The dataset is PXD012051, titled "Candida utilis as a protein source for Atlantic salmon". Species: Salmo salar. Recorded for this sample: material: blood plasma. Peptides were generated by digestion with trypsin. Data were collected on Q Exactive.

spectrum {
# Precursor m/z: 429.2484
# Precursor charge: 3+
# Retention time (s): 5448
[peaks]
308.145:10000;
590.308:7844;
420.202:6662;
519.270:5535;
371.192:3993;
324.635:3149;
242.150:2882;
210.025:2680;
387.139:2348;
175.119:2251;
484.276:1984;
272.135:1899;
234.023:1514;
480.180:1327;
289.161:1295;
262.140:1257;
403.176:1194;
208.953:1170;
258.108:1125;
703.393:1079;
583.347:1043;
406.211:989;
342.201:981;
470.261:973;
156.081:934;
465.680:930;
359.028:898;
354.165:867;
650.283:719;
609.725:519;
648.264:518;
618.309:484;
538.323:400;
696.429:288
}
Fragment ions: y5 = 590.308, y3 = 420.202, y4 = 519.270, b3 = 371.192, b2 = 242.150, y1 = 175.119, b4 = 484.276, y2-NH3 = 272.135, y2 = 289.161, y3-NH3 = 403.176, internal QE = 258.108, y6 = 703.393, b5 = 583.347, internal ELV = 342.201, internal QELV = 470.261, b3-NH3 = 354.165, b6 = 696.429
Peptide call: LQELVIAVMNR
Certainty: near certain
Chemical formula: C56H100N16O16S; Precursor mass error: +0.8 ppm; Matched intensity: 58%; Cleavages seen: 9 of 10; From protein: trypsin (LOC101448046, M4V2E4); Position in protein: 131-141; Observed mass: 1284.723 Da